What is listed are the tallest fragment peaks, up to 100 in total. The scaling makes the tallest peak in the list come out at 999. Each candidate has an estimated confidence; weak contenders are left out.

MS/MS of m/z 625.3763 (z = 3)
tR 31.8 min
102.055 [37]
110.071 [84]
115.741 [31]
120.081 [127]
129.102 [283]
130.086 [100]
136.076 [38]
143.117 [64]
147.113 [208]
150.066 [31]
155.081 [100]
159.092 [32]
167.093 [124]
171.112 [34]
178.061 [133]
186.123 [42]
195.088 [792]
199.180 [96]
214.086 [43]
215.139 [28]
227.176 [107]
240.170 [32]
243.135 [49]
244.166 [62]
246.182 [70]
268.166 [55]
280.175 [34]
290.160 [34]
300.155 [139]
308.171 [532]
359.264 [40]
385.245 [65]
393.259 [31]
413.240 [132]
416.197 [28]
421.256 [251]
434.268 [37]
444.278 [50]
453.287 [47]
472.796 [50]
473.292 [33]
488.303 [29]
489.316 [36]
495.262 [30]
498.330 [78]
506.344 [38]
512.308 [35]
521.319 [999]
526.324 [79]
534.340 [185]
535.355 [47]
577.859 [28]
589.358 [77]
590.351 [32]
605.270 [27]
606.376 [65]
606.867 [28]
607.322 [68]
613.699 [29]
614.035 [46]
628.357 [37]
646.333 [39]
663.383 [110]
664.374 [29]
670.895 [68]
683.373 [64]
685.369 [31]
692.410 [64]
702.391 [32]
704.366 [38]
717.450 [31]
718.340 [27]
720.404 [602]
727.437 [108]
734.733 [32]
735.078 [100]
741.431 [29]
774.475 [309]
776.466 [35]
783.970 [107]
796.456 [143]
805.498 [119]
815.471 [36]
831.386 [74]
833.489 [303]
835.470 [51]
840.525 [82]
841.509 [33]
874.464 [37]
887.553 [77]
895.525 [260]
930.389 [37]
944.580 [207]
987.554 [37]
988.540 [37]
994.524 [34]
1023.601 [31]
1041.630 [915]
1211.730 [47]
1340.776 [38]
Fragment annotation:
147.11	y1 +K
246.18	y2 +V
359.26	y3 +L
488.30	y4 +E
589.36	y5 +T
717.45	y6 +K
774.48	y7 +G
887.55	y8 +L
444.28	y8^2
944.58	y9 +G
472.80	y9^2
1041.63	y10 +P
521.32	y10^2
577.86	y11^2 +L
1211.73	y12 +G
606.38	y12^2
1340.78	y13 +E
670.90	y13^2
727.44	y14^2 +L
783.97	y15^2 +L
840.53	y16^2 +I
195.09	b2 +GH
308.17	b3 +I
421.26	b4 +L
534.34	b5 +L
663.38	b6 +E
720.40	b7 +G
833.49	b8 +L
987.55	b10 +PG
129.10	y1-18
130.09	y1-17
1023.60	y10-18
512.31	y10-18^2
290.16	b3-18
702.39	b7-18
815.47	b8-18
167.09	a2
280.18	a3
393.26	a4
506.34	a5
692.41	a7
805.50	a8
143.12	int. GL-28
155.08	int. PG
171.11	int. GL
186.12	int. GK
199.18	int. IL-28
215.14	int. LE-28
227.18	int. IL
243.14	int. LE
268.17	int. GLP
300.16	int. LEG
413.24	int. LLEG
102.06	immonium E
110.07	immonium H
Assignment: GHILLEGLPGLGKTELVK
Assignment confidence: 99%
Not ruled out: none
Modified residues: none | Molecular formula: C86H148N22O24 | Mass error: +1.8 ppm | Matched intensity: 78% | Cleavages seen: 16 of 17 | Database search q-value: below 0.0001 | From protein: ATPase associated with various cellular activities AAA_3 (Amuc_1170, B2URB0) | Location: 48-65 | Organism: Akkermansia muciniphila | Precursor neutral mass: 1873.107 Da | Order taken from the database: G1-H2

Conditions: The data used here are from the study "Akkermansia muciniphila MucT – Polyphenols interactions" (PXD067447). Origin (species): Akkermansia muciniphila ATCC BAA-835. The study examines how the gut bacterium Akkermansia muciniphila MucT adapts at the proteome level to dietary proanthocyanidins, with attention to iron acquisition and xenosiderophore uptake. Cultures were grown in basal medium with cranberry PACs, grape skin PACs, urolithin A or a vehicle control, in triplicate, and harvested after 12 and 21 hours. Sample details: strain: MucT (ATCC BAA-835); material: cells; medium: basal medium; treatment: vehicle control; time: 12 h. Protease for the digest: trypsin. Instrument used: Orbitrap Exploris 480. Fragmentation used: HCD.